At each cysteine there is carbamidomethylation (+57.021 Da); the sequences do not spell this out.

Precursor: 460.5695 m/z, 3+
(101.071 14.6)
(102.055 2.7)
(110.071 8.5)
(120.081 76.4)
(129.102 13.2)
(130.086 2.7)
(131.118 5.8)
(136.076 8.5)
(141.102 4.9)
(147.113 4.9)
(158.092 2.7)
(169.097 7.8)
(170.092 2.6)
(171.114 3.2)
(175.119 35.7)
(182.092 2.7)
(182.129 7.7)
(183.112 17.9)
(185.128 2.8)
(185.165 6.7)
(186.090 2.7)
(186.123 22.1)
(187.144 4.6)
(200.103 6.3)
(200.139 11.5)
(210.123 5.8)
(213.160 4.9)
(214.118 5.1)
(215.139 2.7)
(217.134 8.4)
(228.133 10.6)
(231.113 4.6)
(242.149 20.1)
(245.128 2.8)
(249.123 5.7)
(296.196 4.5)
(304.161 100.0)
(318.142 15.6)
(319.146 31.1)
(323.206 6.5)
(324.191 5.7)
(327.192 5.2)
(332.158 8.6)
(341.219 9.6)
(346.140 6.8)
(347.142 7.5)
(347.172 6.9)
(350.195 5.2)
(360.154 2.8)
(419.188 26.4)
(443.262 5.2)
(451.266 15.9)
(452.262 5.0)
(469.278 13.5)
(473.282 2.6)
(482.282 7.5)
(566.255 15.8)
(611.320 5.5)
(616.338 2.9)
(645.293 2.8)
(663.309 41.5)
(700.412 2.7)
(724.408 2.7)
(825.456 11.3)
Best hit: QVIQFTPFN(deam)ER (99%)
Modified residues: deamidation on N9 | Monoisotopic mass: 1378.6881 Da | Error: -1.0 ppm | Intensity explained: 65% | Bond coverage: 9 of 10
Peaks accounted for: 101.071 a1 | 102.055 immonium E | 120.081 immonium F | 158.092 y1-NH3 | 175.119 y1 | 185.165 internal VI-CO | 200.139 a2 | 210.123 b2-H2O | 213.160 internal VI | 217.134 internal PF-CO | 228.133 b2 | 231.113 internal FT-H2O | 242.149 internal IQ | 245.128 internal PF | 249.123 internal FT | 304.161 y2 | 323.206 b3-H2O | 324.191 b3-NH3 | 332.158 y5++ | 341.219 b3 | 360.154 internal PFN(deam) | 419.188 y3 | 451.266 b4-H2O | 452.262 b4-H2O isotope | 469.278 b4 | 566.255 y4 | 616.338 b5 | 645.293 y5-H2O | 663.309 y5

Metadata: The sample material stems from Xenopus tropicalis. The sample: material: whole embryo lysate, soluble fraction; genotype: wild type; treatment: uninjected control; time: stage 10. Note that the instrument was LTQ Orbitrap Elite.